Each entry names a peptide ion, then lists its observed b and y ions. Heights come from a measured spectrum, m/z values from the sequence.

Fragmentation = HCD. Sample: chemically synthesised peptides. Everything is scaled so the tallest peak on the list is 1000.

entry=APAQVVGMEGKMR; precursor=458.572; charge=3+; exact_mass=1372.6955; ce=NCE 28
        mz  Rel. Int. annotation
   603.310       1000      y11++
   808.380        524        y7+
   169.097        429        b2+
   454.228        429       y8++
   503.762        405       y9++
   491.276        381        y4+
   567.792        381      y10++
   907.449        333        y8+
   404.694        310       y7++
   620.318        310        y5+
   651.836        286      y12++
  1006.517        167        y9+
   246.142        143       y4++
   175.119        119        y1+
   467.261        119        b5+
   623.351        119        b7+
   306.159         95        y2+
   751.359         95        y6+
   240.134         71        b3+
   368.193         71        b4+
   376.183         71       y6++
   310.663         48       y5++
   434.254         48        y3+
   754.392         48        b8+

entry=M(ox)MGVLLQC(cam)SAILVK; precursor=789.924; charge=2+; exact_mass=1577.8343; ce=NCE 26
        mz  Rel. Int. annotation
  1144.676       1000       y10+
  1031.592        880        y9+
   435.173        700        b4+
   918.508        700        y8+
   279.083        550        b2+
  1300.766        400       y12+
   336.105        390        b3+
   548.257        340        b5+
   359.265        290        y3+
   147.113        170        y1+
   661.341        170        b6+
   246.181        150        y2+
  1243.744        140       y11+
   630.419        120        y6+
   472.349        100        y4+
  1220.584         80       b11+
   543.386         60        y5+
  1107.500         60       b10+
   572.842         50      y10++
   789.400         50        b7+
  1333.668         40       b12+
   716.407         20      y13++
  1431.806         20       y13+

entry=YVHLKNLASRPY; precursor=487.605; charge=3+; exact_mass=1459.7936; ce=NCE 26
        mz  Rel. Int. annotation
   599.838       1000      y10++
   593.304        580        y5+
   522.267        500        y4+
   531.309        150       y9++
   434.756        140       b7++
   706.388        140        y6+
   649.372        130      y11++
   263.139        120        b2+
   470.274        110       b8++
   820.431         90        y7+
   948.526         80        y8+
   378.214         70       b6++
   641.377         70        b5+
   474.767         60       y8++
   591.841         60      b10++
   513.282         50        b4+
   279.134         40        y2+
   755.420         30        b6+
   321.192         20       b5++
   353.698         20       y6++
  1061.610         20        y9+
   868.504         10        b7+

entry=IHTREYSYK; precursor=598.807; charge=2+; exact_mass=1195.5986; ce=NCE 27
        mz  Rel. Int. annotation
   542.265       1000       y8++
   946.463        670        y7+
  1050.500        660        b8+
   147.113        570        y1+
   251.150        430        b2+
   310.176        290        y2+
   887.437        280        b7+
   525.754        210       b8++
   560.271        200        y4+
   637.342        180        b5+
   444.222        100       b7++
   800.405         70        b6+
   397.208         60        y3+

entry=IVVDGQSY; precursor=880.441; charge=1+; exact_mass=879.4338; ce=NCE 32
        mz  Rel. Int. annotation
   213.160       1000        b2+
   269.113        200        y2+
   182.081        180        y1+
   312.228        150        b3+
   427.255        150        b4+
   397.172         70        y3+
   612.335         60        b6+
   668.289         60        y6+
   484.277         50        b5+
   699.367         50        b7+

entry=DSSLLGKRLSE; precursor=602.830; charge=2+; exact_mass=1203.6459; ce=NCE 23
        mz  Rel. Int. annotation
   545.317       1000      y10++
   689.394        630        y6+
   501.801        330       y9++
   802.478        330        y7+
   403.182        270        b4+
   529.304        240      b10++
   516.266        170        b5+
   458.285        160       y8++
   504.278        140        y4+
   290.098        130        b3+
   485.788        120       b9++
   401.743        100       y7++
   632.373         90        y5+
   915.562         60        y8+
   235.092         50        y2+
   203.066         40        b2+
   429.246         40       b8++
   148.060         30        y1+
   348.177         30        y3+
   857.484         30        b8+
  1002.594         30        y9+
   970.568         10        b9+

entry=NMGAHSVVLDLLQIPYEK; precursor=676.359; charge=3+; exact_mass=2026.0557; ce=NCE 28
        mz  Rel. Int. annotation
   536.271       1000        y4+
  1024.488        630       b10+
   777.414        520        y6+
   649.356        450        y5+
   890.498        370        y7+
  1137.572        360       b11+
   512.748        340      b10++
   796.377        290        b8+
   569.290        200      b11++
   891.493        170      y16++
   909.461        100        b9+
  1118.609         90        y9+
   276.155         70        y2+
   625.832         70      b12++
  1250.656         70       b12+
   147.113         50        y1+
   246.091         50        b2+
   445.753         50       y7++
  1003.582         50        y8+
   439.219         40        y3+
   398.692         30       b8++
   455.234         30       b9++
   689.861         30      b13++
   746.403         30      b14++
  1231.693         30       y10+
   268.639         20       y4++
   349.158         20       b7++
   389.211         20       y6++
   511.208         20        b5+
   598.240         20        b6+
   957.014         10      y17++

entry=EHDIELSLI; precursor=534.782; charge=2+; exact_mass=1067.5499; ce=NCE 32
        mz  Rel. Int. annotation
   132.102       1000        y1+
   624.262        776        b5+
   824.378        638        b7+
   737.346        553        b6+
   495.220        479        b4+
   382.136        426        b3+
   245.186        394        y2+
   267.109        255        b2+